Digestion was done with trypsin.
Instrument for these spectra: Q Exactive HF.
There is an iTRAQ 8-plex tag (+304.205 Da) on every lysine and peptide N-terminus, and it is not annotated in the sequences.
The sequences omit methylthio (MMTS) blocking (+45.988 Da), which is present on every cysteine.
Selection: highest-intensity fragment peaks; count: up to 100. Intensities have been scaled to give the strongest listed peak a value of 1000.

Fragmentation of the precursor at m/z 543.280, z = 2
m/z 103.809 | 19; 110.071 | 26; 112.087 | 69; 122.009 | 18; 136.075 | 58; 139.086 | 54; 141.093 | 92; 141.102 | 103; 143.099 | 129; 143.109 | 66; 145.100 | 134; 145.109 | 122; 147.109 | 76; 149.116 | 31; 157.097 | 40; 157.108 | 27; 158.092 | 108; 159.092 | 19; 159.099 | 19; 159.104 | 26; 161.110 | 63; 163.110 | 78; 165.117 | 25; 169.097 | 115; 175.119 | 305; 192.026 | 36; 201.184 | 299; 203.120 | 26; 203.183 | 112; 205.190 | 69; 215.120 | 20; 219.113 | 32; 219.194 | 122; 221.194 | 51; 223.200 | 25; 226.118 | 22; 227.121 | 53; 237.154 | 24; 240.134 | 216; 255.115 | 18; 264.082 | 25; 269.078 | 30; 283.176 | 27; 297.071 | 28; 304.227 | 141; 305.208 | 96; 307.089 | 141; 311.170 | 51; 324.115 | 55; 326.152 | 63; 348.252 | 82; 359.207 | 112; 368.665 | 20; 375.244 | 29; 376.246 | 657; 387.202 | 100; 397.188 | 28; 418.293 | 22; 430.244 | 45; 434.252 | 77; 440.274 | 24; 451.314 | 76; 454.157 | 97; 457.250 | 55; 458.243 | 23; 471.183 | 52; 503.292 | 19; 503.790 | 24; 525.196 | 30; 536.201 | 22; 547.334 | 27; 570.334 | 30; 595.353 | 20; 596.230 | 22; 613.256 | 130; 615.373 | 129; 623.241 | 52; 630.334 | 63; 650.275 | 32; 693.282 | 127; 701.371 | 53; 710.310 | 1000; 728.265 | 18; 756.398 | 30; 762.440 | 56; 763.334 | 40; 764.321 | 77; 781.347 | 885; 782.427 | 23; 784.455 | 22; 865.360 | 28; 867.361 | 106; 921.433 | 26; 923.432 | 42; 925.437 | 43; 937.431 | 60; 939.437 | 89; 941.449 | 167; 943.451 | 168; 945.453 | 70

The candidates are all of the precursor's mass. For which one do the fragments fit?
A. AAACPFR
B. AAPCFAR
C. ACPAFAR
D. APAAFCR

Choose D, APAAFCR. Matched ions (b and y): 3 for A, 3 for B, 3 for C and 8 for D.

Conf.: 0.95
Annotated peaks: y1 = 175.12; y2 = 324.12; y3 = 471.18; y5 = 613.26; y6 = 710.31; b1 = 376.25; b4 = 615.37; b5 = 762.44; y1-H2O = 157.11; y1-NH3 = 158.09; y2-NH3 = 307.09; y3-NH3 = 454.16; y4-NH3 = 525.20; y5-NH3 = 596.23; y6-NH3 = 693.28; a1 = 348.25; int(PAA) = 240.13; int(PAAF) = 387.20; int(PAAFC) = 536.20; R-NH3 immonium = 112.09